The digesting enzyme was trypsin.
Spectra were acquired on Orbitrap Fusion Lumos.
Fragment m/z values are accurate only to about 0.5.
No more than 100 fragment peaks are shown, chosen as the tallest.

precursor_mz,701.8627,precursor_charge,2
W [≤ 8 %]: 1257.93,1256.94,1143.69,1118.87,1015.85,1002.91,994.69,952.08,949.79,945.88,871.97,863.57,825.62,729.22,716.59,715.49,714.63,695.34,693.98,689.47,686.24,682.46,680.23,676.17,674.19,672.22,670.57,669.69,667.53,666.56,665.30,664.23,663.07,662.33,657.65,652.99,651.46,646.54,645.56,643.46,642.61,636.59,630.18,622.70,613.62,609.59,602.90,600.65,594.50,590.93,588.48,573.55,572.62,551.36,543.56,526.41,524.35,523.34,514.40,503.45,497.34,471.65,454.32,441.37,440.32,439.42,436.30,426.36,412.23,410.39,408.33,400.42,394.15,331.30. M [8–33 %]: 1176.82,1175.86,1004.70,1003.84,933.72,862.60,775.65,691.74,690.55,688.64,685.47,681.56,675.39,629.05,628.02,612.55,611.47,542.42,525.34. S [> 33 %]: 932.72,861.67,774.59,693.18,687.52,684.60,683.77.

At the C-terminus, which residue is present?
K, that is, lysine.

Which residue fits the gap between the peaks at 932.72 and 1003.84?
The difference is 71.12, which corresponds to alanine (A), residue mass 71.04.

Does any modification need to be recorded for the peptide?
No, nothing to report.

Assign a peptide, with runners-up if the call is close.
LNGDAASSPSTAAIK (confidence 0.99)

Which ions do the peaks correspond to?
693.18 is precursor-H2O++, 861.67 is y9+, 932.72 is y10+, 687.52 is y7+, 774.59 is y8+, 862.60 is y9+ iso1, 1003.84 is y11+, 1175.86 is y13+, 688.64 is y7+ iso1, 933.72 is y10+ iso1, 525.34 is b6-NH3+, 775.65 is y8+ iso1, 542.42 is b6+, 1004.70 is y11+ iso1, 1176.82 is y13+ iso1, 611.47 is b7-H2O+, 716.59 is b8+, 514.40 is a6+, 400.42 is b4+, 1143.69 is b13+, 524.35 is b6-H2O+, 454.32 is b5-NH3+, 526.41 is b6-NH3+ iso1, 543.56 is b6+ iso1, 503.45 is y5+

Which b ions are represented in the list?
b4, b6, b8 and b13.